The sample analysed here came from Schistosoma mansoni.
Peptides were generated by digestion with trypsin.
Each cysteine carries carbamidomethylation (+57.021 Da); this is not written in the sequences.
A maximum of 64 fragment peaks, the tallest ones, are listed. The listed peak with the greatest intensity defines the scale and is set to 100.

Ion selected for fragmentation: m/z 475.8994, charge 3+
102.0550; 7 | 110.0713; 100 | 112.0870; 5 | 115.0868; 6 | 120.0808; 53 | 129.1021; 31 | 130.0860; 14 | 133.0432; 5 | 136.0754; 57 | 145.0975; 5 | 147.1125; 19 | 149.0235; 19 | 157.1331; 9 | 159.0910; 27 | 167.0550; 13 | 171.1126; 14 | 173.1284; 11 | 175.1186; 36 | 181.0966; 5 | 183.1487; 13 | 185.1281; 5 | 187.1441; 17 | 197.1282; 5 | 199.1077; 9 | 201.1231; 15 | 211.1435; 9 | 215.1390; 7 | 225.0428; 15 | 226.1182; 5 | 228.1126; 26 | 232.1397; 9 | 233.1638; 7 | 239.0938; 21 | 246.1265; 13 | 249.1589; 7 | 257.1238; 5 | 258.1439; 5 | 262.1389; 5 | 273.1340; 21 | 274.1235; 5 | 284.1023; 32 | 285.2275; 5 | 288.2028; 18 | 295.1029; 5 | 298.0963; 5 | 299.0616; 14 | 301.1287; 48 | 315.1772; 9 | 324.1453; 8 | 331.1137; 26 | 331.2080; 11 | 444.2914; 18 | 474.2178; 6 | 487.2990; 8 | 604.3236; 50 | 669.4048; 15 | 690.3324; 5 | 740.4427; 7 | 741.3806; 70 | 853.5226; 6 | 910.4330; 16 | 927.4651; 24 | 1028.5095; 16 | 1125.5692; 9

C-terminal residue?
Arginine (R)

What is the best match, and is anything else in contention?
* YHPTWHCIVGR (very high, 99%)

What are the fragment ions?
110.0713 is immonium H, 741.3806 is y6, 136.0754 is immonium Y, 604.3236 is y5, 301.1287 is b2, 175.1186 is y1, 159.0910 is immonium W, 927.4651 is y7, 273.1340 is a2, 444.2914 is y4, 1028.5095 is y8, 910.4330 is y7-17, 171.1126 is internal-PT-28, 246.1265 is internal-CI-28, 331.2080 is y3, 1125.5692 is y9, 199.1077 is internal-PT, 232.1397 is y2, 324.1453 is internal-WH, 133.0432 is immonium C(cam), 112.0870 is immonium R-17, 181.0966 is internal-PT-18, 274.1235 is internal-CI, 298.0963 is internal-HC

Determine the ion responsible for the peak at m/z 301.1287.
At m/z 301.1287: b2, corresponding to the first 2 residues (YH), charge 1+.

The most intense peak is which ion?
What appears at m/z 110.0713 is immonium H, namely the immonium ion of histidine.

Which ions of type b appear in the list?
b2.

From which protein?
Dynein light chain (DLC, Q94758), residues 50 to 60.